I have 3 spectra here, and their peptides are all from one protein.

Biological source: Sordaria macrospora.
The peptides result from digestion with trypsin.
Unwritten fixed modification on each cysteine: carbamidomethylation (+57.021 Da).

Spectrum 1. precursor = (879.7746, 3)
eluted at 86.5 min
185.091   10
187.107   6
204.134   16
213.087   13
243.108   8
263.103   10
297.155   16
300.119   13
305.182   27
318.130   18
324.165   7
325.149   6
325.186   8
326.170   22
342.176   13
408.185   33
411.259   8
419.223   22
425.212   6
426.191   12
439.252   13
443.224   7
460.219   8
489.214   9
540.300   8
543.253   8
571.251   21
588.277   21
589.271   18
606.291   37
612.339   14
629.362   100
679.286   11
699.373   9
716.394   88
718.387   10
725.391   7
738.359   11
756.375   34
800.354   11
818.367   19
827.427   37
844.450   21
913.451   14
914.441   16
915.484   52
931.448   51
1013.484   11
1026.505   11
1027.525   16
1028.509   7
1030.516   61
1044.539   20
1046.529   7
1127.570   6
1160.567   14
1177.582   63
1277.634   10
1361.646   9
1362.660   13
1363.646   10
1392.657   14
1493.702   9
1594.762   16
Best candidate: QGGVTYPDLITTDVFDAQSPLNTGK
P(correct): 0.99
Ion assignments: 629.362 (y6+); 716.394 (y7+); 1177.582 (y11+); 1030.516 (y10+); 915.484 (y9+); 931.448 (b9+); 827.427 (y8-NH3+); 606.291 (b6+); 305.182 (y3+); 419.223 (y4+); 326.170 (PDL internal); 588.277 (b6-H2O+); 844.450 (y8+); 1044.539 (b10+); 818.367 (b8+); 318.130 (TTD internal); 204.134 (y2+); 913.451 (b9-H2O+); 612.339 (y6-NH3+); 1160.567 (y11-NH3+); 439.252 (PDLI internal); 300.119 (TTD-H2O internal); 342.176 (b4+); 213.087 (PD internal); 1362.660 (b13+ iso1); 800.354 (b8-H2O+); 1013.484 (y10-NH3+); 738.359 (y14-NH3++); 185.091 (SP internal); 263.103 (FD internal); 1361.646 (b13+); 699.373 (y7-NH3+); 540.300 (PDLIT internal); 325.186 (PLN internal); 243.108 (b3+); 324.165 (b4-H2O+); 443.224 (b5+); 187.107 (y2-NH3+); 1127.570 (b11-H2O+); 325.149 (b4-NH3+); 425.212 (b5-H2O+)

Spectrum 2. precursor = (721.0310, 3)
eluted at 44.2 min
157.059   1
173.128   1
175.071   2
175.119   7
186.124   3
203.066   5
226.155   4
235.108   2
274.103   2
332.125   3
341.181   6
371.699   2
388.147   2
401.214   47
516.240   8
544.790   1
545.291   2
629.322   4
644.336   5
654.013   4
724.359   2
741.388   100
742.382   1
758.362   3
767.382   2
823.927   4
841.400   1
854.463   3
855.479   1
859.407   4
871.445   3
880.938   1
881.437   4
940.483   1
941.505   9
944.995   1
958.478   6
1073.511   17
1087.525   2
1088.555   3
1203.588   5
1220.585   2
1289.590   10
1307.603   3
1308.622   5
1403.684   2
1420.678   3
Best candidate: SDAGGKIETVDFSIPKDPER
P(correct): 0.99
Ion assignments: 741.388 (y6+); 401.214 (y3+); 1073.511 (b11+); 1289.590 (b13-H2O+); 941.505 (y8+); 516.240 (b6+); 175.119 (y1+); 341.181 (PKD internal); 958.478 (b10+); 203.066 (b2+); 1203.588 (y10+); 644.336 (y5+); 226.155 (PK internal); 629.322 (b7+); 859.407 (b9+); 854.463 (y7+); 1088.555 (y9+); 758.362 (b8+); 1307.603 (b13+); 1420.678 (b14+); 186.124 (GK internal); 1220.585 (b12+); 1403.684 (b14-NH3+); 274.103 (b3+); 235.108 (FS internal); 724.359 (y6-NH3+); 175.071 (a2+); 388.147 (b5+); 841.400 (b9-H2O+); 544.790 (y9++); 940.483 (b10-H2O+); 880.938 (b17++)

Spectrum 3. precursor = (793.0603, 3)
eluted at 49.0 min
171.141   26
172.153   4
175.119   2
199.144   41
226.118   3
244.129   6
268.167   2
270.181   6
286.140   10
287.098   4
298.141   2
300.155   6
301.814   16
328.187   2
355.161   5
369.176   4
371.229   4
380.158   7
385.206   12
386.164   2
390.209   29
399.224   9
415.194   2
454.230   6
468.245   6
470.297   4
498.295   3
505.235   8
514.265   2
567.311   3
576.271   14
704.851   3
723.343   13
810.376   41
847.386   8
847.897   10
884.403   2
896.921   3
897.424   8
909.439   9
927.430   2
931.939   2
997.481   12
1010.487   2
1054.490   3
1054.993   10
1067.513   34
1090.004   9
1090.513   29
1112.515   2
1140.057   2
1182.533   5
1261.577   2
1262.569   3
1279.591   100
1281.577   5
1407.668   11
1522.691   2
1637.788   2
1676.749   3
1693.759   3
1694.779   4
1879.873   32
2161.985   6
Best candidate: VVADLSVGNDKPDGTVSFADTNR
P(correct): 0.99
Ion assignments: 1279.591 (y12+); 199.144 (b2+); 810.376 (y7+); 1067.513 (y10+); 1879.873 (y18+); 390.209 (y3+); 576.271 (y5+); 723.343 (y6+); 385.206 (b4+); 1407.668 (y13+); 286.140 (VAD internal); 1090.004 (y21++); 909.439 (y8+); 399.224 (VADL internal); 847.386 (y16++); 505.235 (y4+); 244.129 (DK internal); 270.181 (b3+); 300.155 (ADL internal); 2161.985 (y21-NH3+); 1182.533 (y11+); 287.098 (GND internal); 470.297 (a5+); 1054.490 (y20++); 1693.759 (y16+); 1262.569 (y12-NH3+); 567.311 (b6-H2O+); 1676.749 (y16-NH3+); 498.295 (b5+); 896.921 (y17++); 1261.577 (y12-H2O+); 175.119 (y1+); 1010.487 (y9+); 1522.691 (y14+); 1637.788 (b17-NH3+); 931.939 (y18-NH3++); 415.194 (GNDK internal); 386.164 (VGND internal)

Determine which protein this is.
D-xylose 1-dehydrogenase (NADP(+), D-xylono-1,5-lactone-forming) (SMACR_02411, A0A8S8ZI70).

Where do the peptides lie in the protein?
VVADLSVGNDKPDGTVSFADTNR (167-189), SDAGGKIETVDFSIPKDPER (303-322), QGGVTYPDLITTDVFDAQSPLNTGK (367-391).

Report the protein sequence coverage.
68 of 392 residues, which is 17%.